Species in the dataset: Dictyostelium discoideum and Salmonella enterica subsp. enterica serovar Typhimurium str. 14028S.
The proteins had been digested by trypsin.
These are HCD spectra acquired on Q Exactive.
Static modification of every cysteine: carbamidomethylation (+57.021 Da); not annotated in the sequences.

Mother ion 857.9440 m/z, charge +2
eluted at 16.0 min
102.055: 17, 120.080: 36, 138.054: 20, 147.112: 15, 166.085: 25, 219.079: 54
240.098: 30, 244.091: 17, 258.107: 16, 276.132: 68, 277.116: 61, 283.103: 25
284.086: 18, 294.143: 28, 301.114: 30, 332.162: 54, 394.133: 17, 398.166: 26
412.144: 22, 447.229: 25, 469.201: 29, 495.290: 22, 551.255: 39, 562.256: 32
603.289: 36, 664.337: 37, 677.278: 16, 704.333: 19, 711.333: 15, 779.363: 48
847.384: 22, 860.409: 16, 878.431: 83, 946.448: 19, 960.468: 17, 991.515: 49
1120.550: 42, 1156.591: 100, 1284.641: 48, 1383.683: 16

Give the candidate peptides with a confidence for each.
{"AM[Oxidation]LVGAPVIGLN[Deamidated]DSGGAR": "firm"}

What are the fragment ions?
447.229	y5
562.256	y6
677.278	y7
847.384	y9
960.468	y10
1156.591	y12
1284.641	y14
219.079	b2
332.162	b3
495.290	b6-CH4SO

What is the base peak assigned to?
The peak at m/z 1156.591 comes from y12, that is, the last 12 residues (PVIGLNDSGGAR), charge 1+.